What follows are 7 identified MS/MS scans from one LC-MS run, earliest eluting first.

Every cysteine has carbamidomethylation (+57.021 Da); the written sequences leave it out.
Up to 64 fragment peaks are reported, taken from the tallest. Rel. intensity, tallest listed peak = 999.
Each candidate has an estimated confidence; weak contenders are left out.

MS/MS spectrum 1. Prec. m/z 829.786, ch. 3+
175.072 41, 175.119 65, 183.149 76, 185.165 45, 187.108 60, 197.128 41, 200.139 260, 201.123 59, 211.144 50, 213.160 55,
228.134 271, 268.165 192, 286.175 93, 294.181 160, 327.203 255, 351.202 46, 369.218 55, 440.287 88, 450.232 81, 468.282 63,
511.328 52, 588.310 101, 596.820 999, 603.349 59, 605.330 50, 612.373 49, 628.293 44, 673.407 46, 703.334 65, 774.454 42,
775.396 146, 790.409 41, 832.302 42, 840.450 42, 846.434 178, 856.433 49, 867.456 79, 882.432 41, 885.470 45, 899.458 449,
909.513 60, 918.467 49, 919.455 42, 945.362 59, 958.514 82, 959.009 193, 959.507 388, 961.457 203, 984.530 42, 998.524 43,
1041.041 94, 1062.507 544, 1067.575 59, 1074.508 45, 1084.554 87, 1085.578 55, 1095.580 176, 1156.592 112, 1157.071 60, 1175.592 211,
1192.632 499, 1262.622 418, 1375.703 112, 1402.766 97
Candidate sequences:
1) NIVIATGSEVTPLPPVPVDNAQQK, high, 99%
Fragment annotation:
175.072 41 "n/a", 175.119 65 "n/a", 183.149 76 "internal-PL-CO", 185.165 45 "internal-IV-CO", 187.108 60 "n/a", 197.128 41 "internal-PV", 200.139 260 "a2+", 201.123 59 "internal-VT", 211.144 50 "internal-PL", 213.160 55 "internal-IV",
228.134 271 "b2+", 268.165 192 "internal-IAT-H2O", 286.175 93 "internal-IAT", 294.181 160 "internal-PPV", 327.203 255 "b3+", 351.202 46 "n/a", 369.218 55 "n/a", 440.287 88 "b4+", 450.232 81 "y8++", 468.282 63 "n/a",
511.328 52 "b5+", 588.310 101 "y5+", 596.820 999 "y11++", 603.349 59 "n/a", 605.330 50 "internal-PPVPVD", 612.373 49 "b6+", 628.293 44 "n/a", 673.407 46 "n/a", 703.334 65 "y6+", 774.454 42 "n/a",
775.396 146 "n/a", 790.409 41 "n/a", 832.302 42 "n/a", 840.450 42 "n/a", 846.434 178 "n/a", 856.433 49 "n/a", 867.456 79 "b9-H2O+", 882.432 41 "y8-NH3+", 885.470 45 "b9+", 899.458 449 "y8+",
909.513 60 "n/a", 918.467 49 "n/a", 919.455 42 "n/a", 945.362 59 "n/a", 958.514 82 "n/a", 959.009 193 "n/a", 959.507 388 "n/a", 961.457 203 "n/a", 984.530 42 "b10+", 998.524 43 "y9+",
1041.041 94 "n/a", 1062.507 544 "n/a", 1067.575 59 "b11-H2O+", 1074.508 45 "n/a", 1084.554 87 "n/a", 1085.578 55 "b11+", 1095.580 176 "y10+", 1156.592 112 "n/a", 1157.071 60 "n/a", 1175.592 211 "y11-NH3+",
1192.632 499 "y11+", 1262.622 418 "n/a", 1375.703 112 "n/a", 1402.766 97 "y13+"

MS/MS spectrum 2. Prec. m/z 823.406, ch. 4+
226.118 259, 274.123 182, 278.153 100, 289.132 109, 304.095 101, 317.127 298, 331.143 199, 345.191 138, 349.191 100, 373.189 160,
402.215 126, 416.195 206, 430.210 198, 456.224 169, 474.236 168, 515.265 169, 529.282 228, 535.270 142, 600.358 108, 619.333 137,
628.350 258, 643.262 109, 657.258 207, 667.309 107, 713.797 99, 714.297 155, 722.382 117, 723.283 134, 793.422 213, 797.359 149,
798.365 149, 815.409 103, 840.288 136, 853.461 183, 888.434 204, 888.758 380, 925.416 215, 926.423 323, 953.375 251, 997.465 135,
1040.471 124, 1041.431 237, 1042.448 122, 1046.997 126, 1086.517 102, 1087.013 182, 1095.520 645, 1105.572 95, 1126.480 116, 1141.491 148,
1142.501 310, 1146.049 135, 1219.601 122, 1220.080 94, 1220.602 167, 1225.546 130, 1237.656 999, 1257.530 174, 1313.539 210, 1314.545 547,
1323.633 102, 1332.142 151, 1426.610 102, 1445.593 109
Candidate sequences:
1) VVICGVPGAFTPTCDDNHLPSFIANADKFK, fairly high, 90%
Fragment annotation:
226.118 259 "internal-PGA", 274.123 182 "n/a", 278.153 100 "n/a", 289.132 109 "n/a", 304.095 101 "n/a", 317.127 298 "internal-CGV", 331.143 199 "internal-ICG", 345.191 138 "n/a", 349.191 100 "n/a", 373.189 160 "internal-VIC",
402.215 126 "n/a", 416.195 206 "n/a", 430.210 198 "internal-VICG", 456.224 169 "n/a", 474.236 168 "internal-PGAFT", 515.265 169 "n/a", 529.282 228 "b5+", 535.270 142 "n/a", 600.358 108 "a6+", 619.333 137 "y11++",
628.350 258 "b6+", 643.262 109 "n/a", 657.258 207 "n/a", 667.309 107 "n/a", 713.797 99 "n/a", 714.297 155 "n/a", 722.382 117 "y6+", 723.283 134 "n/a", 793.422 213 "y7+", 797.359 149 "n/a",
798.365 149 "n/a", 815.409 103 "n/a", 840.288 136 "n/a", 853.461 183 "b9+", 888.434 204 "y24+++", 888.758 380 "n/a", 925.416 215 "n/a", 926.423 323 "n/a", 953.375 251 "n/a", 997.465 135 "n/a",
1040.471 124 "n/a", 1041.431 237 "n/a", 1042.448 122 "n/a", 1046.997 126 "y18++", 1086.517 102 "y19-H2O++", 1087.013 182 "y19-NH3++", 1095.520 645 "y19++", 1105.572 95 "n/a", 1126.480 116 "n/a", 1141.491 148 "n/a",
1142.501 310 "n/a", 1146.049 135 "y20++", 1219.601 122 "n/a", 1220.080 94 "n/a", 1220.602 167 "n/a", 1225.546 130 "n/a", 1237.656 999 "y11+", 1257.530 174 "n/a", 1313.539 210 "n/a", 1314.545 547 "n/a",
1323.633 102 "y24-NH3++", 1332.142 151 "y24++", 1426.610 102 "n/a", 1445.593 109 "n/a"

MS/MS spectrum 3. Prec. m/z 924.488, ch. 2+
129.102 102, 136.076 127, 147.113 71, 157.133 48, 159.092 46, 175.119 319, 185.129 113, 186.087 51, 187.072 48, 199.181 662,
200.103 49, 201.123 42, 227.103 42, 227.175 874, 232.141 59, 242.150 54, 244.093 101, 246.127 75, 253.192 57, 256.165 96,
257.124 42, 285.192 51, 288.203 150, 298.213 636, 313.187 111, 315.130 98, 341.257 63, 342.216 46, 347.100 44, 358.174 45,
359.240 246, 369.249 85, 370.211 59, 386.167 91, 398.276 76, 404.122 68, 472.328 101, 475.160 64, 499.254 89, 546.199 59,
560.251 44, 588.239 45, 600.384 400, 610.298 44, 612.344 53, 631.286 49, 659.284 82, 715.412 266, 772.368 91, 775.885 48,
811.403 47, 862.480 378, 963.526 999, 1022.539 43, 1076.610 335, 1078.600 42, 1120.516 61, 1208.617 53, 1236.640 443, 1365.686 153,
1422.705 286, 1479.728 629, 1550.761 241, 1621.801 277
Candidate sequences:
1) ILAAGGECITFDQLALR, high, 99%
Fragment annotation:
129.102 102 "n/a", 136.076 127 "n/a", 147.113 71 "n/a", 157.133 48 "internal-LA-CO", 159.092 46 "n/a", 175.119 319 "y1+", 185.129 113 "internal-LA", 186.087 51 "internal-AGG", 187.072 48 "internal-GE", 199.181 662 "a2+",
200.103 49 "internal-AAG", 201.123 42 "n/a", 227.103 42 "n/a", 227.175 874 "b2+", 232.141 59 "n/a", 242.150 54 "internal-QL", 244.093 101 "internal-DQ", 246.127 75 "n/a", 253.192 57 "n/a", 256.165 96 "internal-LAA",
257.124 42 "internal-AAGG", 285.192 51 "n/a", 288.203 150 "y2+", 298.213 636 "b3+", 313.187 111 "internal-QLA", 315.130 98 "internal-AGGE", 341.257 63 "a4+", 342.216 46 "y3-NH3+", 347.100 44 "internal-GEC", 358.174 45 "n/a",
359.240 246 "y3+", 369.249 85 "b4+", 370.211 59 "n/a", 386.167 91 "n/a", 398.276 76 "n/a", 404.122 68 "internal-GGEC", 472.328 101 "y4+", 475.160 64 "n/a", 499.254 89 "n/a", 546.199 59 "n/a",
560.251 44 "n/a", 588.239 45 "n/a", 600.384 400 "y5+", 610.298 44 "n/a", 612.344 53 "n/a", 631.286 49 "n/a", 659.284 82 "n/a", 715.412 266 "y6+", 772.368 91 "b8+", 775.885 48 "y14++",
811.403 47 "y15++", 862.480 378 "y7+", 963.526 999 "y8+", 1022.539 43 "n/a", 1076.610 335 "y9+", 1078.600 42 "n/a", 1120.516 61 "n/a", 1208.617 53 "n/a", 1236.640 443 "y10+", 1365.686 153 "y11+",
1422.705 286 "y12+", 1479.728 629 "y13+", 1550.761 241 "y14+", 1621.801 277 "y15+"

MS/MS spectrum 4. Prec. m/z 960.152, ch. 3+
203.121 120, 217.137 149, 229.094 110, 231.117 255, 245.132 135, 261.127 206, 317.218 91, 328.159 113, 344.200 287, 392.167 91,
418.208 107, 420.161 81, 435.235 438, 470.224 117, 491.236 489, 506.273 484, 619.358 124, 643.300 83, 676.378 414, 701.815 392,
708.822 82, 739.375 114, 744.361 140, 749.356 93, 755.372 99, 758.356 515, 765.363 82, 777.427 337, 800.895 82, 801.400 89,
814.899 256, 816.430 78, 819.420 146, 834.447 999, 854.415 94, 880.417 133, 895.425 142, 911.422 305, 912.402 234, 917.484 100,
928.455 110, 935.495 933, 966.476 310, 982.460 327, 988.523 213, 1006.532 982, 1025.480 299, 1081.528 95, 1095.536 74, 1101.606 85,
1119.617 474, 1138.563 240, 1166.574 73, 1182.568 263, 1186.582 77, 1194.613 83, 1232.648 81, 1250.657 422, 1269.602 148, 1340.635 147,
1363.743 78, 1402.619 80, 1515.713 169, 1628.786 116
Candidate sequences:
1) VMLM(+15.99)PEDKPETDLIMIATGTGIAPYR, high, 99%
Fragment annotation:
203.121 120 "a2+", 217.137 149 "internal-ML-CO", 229.094 110 "n/a", 231.117 255 "b2+", 245.132 135 "internal-ML", 261.127 206 "internal-LM(+15.99)", 317.218 91 "n/a", 328.159 113 "n/a", 344.200 287 "b3+", 392.167 91 "internal-MLM(+15.99)",
418.208 107 "y3-NH3+", 420.161 81 "n/a", 435.235 438 "y3+", 470.224 117 "internal-PEDK", 491.236 489 "b4+", 506.273 484 "y4+", 619.358 124 "y5+", 643.300 83 "n/a", 676.378 414 "y6+", 701.815 392 "b12++",
708.822 82 "n/a", 739.375 114 "n/a", 744.361 140 "n/a", 749.356 93 "b13-H2O++", 755.372 99 "n/a", 758.356 515 "b13++", 765.363 82 "n/a", 777.427 337 "y7+", 800.895 82 "n/a", 801.400 89 "n/a",
814.899 256 "b14++", 816.430 78 "y8-H2O+", 819.420 146 "n/a", 834.447 999 "y8+", 854.415 94 "n/a", 880.417 133 "b15++", 895.425 142 "n/a", 911.422 305 "n/a", 912.402 234 "n/a", 917.484 100 "y9-H2O+",
928.455 110 "b16-NH3++", 935.495 933 "y9+", 966.476 310 "n/a", 982.460 327 "n/a", 988.523 213 "y10-H2O+", 1006.532 982 "y10+", 1025.480 299 "n/a", 1081.528 95 "n/a", 1095.536 74 "n/a", 1101.606 85 "y11-H2O+",
1119.617 474 "y11+", 1138.563 240 "n/a", 1166.574 73 "n/a", 1182.568 263 "n/a", 1186.582 77 "n/a", 1194.613 83 "y22++", 1232.648 81 "y12-H2O+", 1250.657 422 "y12+", 1269.602 148 "n/a", 1340.635 147 "n/a",
1363.743 78 "y13+", 1402.619 80 "b12+", 1515.713 169 "b13+", 1628.786 116 "b14+"

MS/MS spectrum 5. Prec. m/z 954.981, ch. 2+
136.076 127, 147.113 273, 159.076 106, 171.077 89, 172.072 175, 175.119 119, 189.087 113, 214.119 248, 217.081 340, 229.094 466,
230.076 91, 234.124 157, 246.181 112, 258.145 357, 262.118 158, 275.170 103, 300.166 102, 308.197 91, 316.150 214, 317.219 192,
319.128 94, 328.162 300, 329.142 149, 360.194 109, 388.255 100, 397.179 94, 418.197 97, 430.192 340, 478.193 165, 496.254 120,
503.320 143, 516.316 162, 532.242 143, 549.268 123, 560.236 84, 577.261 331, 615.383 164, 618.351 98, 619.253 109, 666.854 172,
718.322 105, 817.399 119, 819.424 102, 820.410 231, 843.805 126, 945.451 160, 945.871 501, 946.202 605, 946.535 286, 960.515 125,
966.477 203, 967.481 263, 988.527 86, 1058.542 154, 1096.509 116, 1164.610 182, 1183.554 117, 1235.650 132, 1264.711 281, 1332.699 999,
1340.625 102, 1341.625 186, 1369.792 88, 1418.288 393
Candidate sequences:
1) TDVNFPAGFMDVVQIQK, high, 99%
Fragment annotation:
136.076 127 "n/a", 147.113 273 "y1+", 159.076 106 "n/a", 171.077 89 "n/a", 172.072 175 "n/a", 175.119 119 "n/a", 189.087 113 "a2+", 214.119 248 "n/a", 217.081 340 "b2+", 229.094 466 "n/a",
230.076 91 "n/a", 234.124 157 "n/a", 246.181 112 "n/a", 258.145 357 "y2-NH3+", 262.118 158 "n/a", 275.170 103 "y2+", 300.166 102 "n/a", 308.197 91 "n/a", 316.150 214 "b3+", 317.219 192 "n/a",
319.128 94 "n/a", 328.162 300 "n/a", 329.142 149 "n/a", 360.194 109 "n/a", 388.255 100 "y3+", 397.179 94 "n/a", 418.197 97 "n/a", 430.192 340 "b4+", 478.193 165 "n/a", 496.254 120 "n/a",
503.320 143 "n/a", 516.316 162 "y4+", 532.242 143 "n/a", 549.268 123 "a5+", 560.236 84 "b5-NH3+", 577.261 331 "b5+", 615.383 164 "y5+", 618.351 98 "n/a", 619.253 109 "internal-PAGFMD", 666.854 172 "y12++",
718.322 105 "n/a", 817.399 119 "n/a", 819.424 102 "n/a", 820.410 231 "n/a", 843.805 126 "n/a", 945.451 160 "n/a", 945.871 501 "n/a", 946.202 605 "n/a", 946.535 286 "n/a", 960.515 125 "y8+",
966.477 203 "n/a", 967.481 263 "n/a", 988.527 86 "n/a", 1058.542 154 "n/a", 1096.509 116 "n/a", 1164.610 182 "y10+", 1183.554 117 "n/a", 1235.650 132 "y11+", 1264.711 281 "n/a", 1332.699 999 "y12+",
1340.625 102 "n/a", 1341.625 186 "n/a", 1369.792 88 "n/a", 1418.288 393 "n/a"

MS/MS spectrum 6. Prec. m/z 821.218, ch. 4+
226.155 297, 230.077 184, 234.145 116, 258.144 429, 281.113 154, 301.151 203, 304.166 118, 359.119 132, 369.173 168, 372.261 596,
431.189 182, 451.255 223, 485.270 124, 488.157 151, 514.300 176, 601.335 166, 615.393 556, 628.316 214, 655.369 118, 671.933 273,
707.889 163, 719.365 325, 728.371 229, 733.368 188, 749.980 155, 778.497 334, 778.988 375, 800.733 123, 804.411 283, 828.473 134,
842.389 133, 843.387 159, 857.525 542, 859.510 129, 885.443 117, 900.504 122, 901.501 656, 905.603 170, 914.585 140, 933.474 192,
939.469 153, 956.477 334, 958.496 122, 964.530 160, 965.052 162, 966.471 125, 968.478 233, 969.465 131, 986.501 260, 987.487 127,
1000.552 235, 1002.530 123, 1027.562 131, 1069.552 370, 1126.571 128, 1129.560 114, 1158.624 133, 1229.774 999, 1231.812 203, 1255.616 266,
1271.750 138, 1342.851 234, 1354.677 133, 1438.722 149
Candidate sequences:
1) NDEELNKLLGEVTIASGGVLPNIHAVLLPKK, high, 99%
Fragment annotation:
226.155 297 "internal-PK", 230.077 184 "b2+", 234.145 116 "n/a", 258.144 429 "n/a", 281.113 154 "n/a", 301.151 203 "internal-SGGV", 304.166 118 "n/a", 359.119 132 "b3+", 369.173 168 "n/a", 372.261 596 "y3+",
431.189 182 "n/a", 451.255 223 "n/a", 485.270 124 "internal-ELNK", 488.157 151 "b4+", 514.300 176 "n/a", 601.335 166 "n/a", 615.393 556 "y11++", 628.316 214 "b11++", 655.369 118 "n/a", 671.933 273 "y12++",
707.889 163 "n/a", 719.365 325 "b13-H2O++", 728.371 229 "b13++", 733.368 188 "n/a", 749.980 155 "y14++", 778.497 334 "y15++", 778.988 375 "n/a", 800.733 123 "n/a", 804.411 283 "n/a", 828.473 134 "n/a",
842.389 133 "n/a", 843.387 159 "b7+", 857.525 542 "y17++", 859.510 129 "n/a", 885.443 117 "n/a", 900.504 122 "n/a", 901.501 656 "n/a", 905.603 170 "y8+", 914.585 140 "n/a", 933.474 192 "n/a",
939.469 153 "n/a", 956.477 334 "b8+", 958.496 122 "n/a", 964.530 160 "n/a", 965.052 162 "n/a", 966.471 125 "n/a", 968.478 233 "n/a", 969.465 131 "n/a", 986.501 260 "n/a", 987.487 127 "n/a",
1000.552 235 "n/a", 1002.530 123 "n/a", 1027.562 131 "n/a", 1069.552 370 "b9+", 1126.571 128 "b10+", 1129.560 114 "n/a", 1158.624 133 "n/a", 1229.774 999 "y11+", 1231.812 203 "n/a", 1255.616 266 "b11+",
1271.750 138 "n/a", 1342.851 234 "y12+", 1354.677 133 "b12+", 1438.722 149 "b13-NH3+"

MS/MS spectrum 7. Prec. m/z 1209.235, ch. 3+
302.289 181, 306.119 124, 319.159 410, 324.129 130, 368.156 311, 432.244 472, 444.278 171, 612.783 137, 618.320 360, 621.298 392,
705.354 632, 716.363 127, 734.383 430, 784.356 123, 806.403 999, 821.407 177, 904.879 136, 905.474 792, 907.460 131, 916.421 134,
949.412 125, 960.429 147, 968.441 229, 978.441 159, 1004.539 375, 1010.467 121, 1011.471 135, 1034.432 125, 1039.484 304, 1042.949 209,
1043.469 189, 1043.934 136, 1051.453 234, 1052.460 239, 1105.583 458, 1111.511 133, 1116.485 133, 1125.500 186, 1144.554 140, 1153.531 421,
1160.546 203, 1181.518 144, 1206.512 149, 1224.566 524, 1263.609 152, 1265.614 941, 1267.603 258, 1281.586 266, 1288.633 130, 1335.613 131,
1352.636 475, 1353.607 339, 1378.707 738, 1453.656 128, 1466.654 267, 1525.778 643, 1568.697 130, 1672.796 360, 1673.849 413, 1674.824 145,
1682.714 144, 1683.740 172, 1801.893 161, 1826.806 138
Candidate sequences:
1) HTEPGVLSM(+15.99)ANAGANTNGSQFFLCTVVTSWLDGK, high, 99%
Fragment annotation:
302.289 181 "n/a", 306.119 124 "n/a", 319.159 410 "y3+", 324.129 130 "n/a", 368.156 311 "b3+", 432.244 472 "y4+", 444.278 171 "n/a", 612.783 137 "b12++", 618.320 360 "y5+", 621.298 392 "b6+",
705.354 632 "y6+", 716.363 127 "b7-H2O+", 734.383 430 "b7+", 784.356 123 "b16++", 806.403 999 "y7+", 821.407 177 "b8+", 904.879 136 "b19-NH3++", 905.474 792 "y8+", 907.460 131 "n/a", 916.421 134 "n/a",
949.412 125 "n/a", 960.429 147 "n/a", 968.441 229 "b9+", 978.441 159 "n/a", 1004.539 375 "y9+", 1010.467 121 "n/a", 1011.471 135 "n/a", 1034.432 125 "n/a", 1039.484 304 "b10+", 1042.949 209 "n/a",
1043.469 189 "n/a", 1043.934 136 "n/a", 1051.453 234 "n/a", 1052.460 239 "n/a", 1105.583 458 "y10+", 1111.511 133 "n/a", 1116.485 133 "n/a", 1125.500 186 "n/a", 1144.554 140 "n/a", 1153.531 421 "b11+",
1160.546 203 "n/a", 1181.518 144 "n/a", 1206.512 149 "n/a", 1224.566 524 "b12+", 1263.609 152 "n/a", 1265.614 941 "y11+", 1267.603 258 "n/a", 1281.586 266 "b13+", 1288.633 130 "n/a", 1335.613 131 "b14-NH3+",
1352.636 475 "b14+", 1353.607 339 "n/a", 1378.707 738 "y12+", 1453.656 128 "n/a", 1466.654 267 "b15+", 1525.778 643 "y13+", 1568.697 130 "n/a", 1672.796 360 "n/a", 1673.849 413 "n/a", 1674.824 145 "n/a",
1682.714 144 "n/a", 1683.740 172 "n/a", 1801.893 161 "n/a", 1826.806 138 "n/a"

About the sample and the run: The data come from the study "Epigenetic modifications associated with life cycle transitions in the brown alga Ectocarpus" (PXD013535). Biological source: Ectocarpus siliculosus. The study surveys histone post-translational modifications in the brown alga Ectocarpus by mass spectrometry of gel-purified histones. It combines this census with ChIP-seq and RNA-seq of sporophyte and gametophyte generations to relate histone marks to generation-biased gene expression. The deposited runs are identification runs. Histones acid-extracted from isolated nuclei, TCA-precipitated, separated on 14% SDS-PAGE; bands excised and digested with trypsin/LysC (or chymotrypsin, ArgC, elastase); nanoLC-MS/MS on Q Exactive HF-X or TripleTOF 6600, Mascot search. The sample: strain: Ec32; material: histones from isolated nuclei; extract: acid-extracted histones, SDS-PAGE gel band, protease digest. The peptides result from digestion with trypsin. Acquisition: HCD on Q Exactive HF-X.